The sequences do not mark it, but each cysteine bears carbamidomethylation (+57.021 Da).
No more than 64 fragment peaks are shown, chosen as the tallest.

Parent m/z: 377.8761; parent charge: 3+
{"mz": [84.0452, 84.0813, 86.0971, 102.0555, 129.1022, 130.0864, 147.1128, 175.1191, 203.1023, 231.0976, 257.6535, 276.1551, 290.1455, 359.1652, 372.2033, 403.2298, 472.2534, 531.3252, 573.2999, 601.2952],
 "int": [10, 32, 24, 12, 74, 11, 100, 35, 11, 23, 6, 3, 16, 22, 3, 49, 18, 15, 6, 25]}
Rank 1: SRDLEKLDR
Probability: 0.99
Lower-ranked matches: nothing close
Mods: none; Calculated monoisotopic mass: 1130.6044 Da; Mass error: +1.8 ppm; Share of listed intensity explained: 55%; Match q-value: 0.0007; From protein: Small ribosomal subunit protein uS2 (rpsB, Q88MI0); Observed mass: 1130.606 Da; Order taken from the database: S1-D3
Marked peaks: 175.1191 y(1) | 290.1455 y(2) | 403.2298 y(3) | 531.3252 y(4) | 359.1652 b(3) | 472.2534 b(4) | 601.2952 b(5) | 257.6535 y(4)-NH3²⁺ | 573.2999 a(5) | 372.2033 prec-NH3³⁺ | 84.0452 imm(E-H2O) | 84.0813 imm(K-NH3) | 86.0971 imm(L/I) | 102.0555 imm(E)

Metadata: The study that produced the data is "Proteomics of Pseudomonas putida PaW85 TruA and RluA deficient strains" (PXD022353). This one is from Pseudomonas putida KT2440. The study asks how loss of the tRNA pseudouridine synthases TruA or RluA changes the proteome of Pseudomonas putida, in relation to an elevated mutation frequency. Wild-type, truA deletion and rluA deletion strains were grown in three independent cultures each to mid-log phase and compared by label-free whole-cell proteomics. Recorded for this sample: strain: PaW85 (KT2440 isogenic); material: whole cells; genotype: truA deletion; medium: M9 glucose + casamino acids; time: mid-log phase. Enzyme: trypsin. MS instrument: LTQ Orbitrap XL.